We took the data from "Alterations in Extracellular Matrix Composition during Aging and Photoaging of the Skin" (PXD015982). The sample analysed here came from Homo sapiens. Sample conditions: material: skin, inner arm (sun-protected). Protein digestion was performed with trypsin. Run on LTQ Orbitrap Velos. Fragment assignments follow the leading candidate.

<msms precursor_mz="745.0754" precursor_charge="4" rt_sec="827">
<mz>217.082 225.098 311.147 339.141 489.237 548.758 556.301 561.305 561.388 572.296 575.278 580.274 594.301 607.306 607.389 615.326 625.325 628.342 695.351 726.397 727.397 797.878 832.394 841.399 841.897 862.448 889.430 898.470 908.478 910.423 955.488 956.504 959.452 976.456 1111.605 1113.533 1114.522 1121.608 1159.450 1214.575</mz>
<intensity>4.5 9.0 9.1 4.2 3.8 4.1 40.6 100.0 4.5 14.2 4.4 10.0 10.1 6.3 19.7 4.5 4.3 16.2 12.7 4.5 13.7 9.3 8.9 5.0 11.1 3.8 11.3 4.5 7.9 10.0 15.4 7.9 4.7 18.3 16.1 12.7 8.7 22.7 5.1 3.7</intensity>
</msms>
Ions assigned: y9 976.456; y10 1113.533; y6 695.351; y8 889.430; y5 594.301; y15²⁺ 797.878; a4 311.147; y7 832.394; b12 1159.450; y16²⁺ 841.399; y18²⁺ 959.452; b4 339.141; y10-NH3²⁺ 548.758; y11 1214.575
Best hit: GSGHSESSDSEVHSGVSHTHSGHTYGQAR
Estimated confidence: probable, 90%
Alternative assignments: none
Mods: none
Monoisotopic mass: 2976.2731 Da
Error: -0.2 ppm
Explained intensity: 24%
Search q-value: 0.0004
Species: Homo sapiens